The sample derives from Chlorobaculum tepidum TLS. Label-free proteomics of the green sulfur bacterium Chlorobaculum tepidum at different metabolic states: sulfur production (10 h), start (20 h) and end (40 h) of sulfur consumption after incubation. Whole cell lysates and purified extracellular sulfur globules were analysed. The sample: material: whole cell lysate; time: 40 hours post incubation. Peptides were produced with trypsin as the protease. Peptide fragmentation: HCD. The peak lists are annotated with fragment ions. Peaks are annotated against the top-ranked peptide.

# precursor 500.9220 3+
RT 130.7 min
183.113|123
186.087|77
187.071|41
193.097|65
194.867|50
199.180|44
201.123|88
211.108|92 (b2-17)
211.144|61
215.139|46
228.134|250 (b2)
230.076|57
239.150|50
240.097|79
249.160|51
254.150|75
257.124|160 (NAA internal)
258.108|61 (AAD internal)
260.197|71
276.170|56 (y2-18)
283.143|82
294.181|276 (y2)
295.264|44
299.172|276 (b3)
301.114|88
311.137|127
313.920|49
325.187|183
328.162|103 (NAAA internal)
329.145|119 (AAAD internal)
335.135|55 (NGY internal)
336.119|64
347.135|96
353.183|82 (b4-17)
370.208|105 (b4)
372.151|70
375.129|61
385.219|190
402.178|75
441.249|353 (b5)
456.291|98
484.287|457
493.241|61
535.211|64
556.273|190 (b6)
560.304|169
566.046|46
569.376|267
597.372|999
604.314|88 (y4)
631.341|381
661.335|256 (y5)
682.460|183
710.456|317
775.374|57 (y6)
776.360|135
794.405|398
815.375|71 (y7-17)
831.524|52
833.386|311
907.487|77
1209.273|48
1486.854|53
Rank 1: LNAAADLGNGYFFK [99%]
Formula: C70H101N17O20
Theoretical neutral mass: 1499.7409 Da
Mass error: +2.2 ppm
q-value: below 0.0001
Organism: Chlorobaculum tepidum
Precursor neutral mass: 1499.744 Da
Residues whose order the peaks leave open: L1-N2, L7-G8, Y11-F12, F13-K14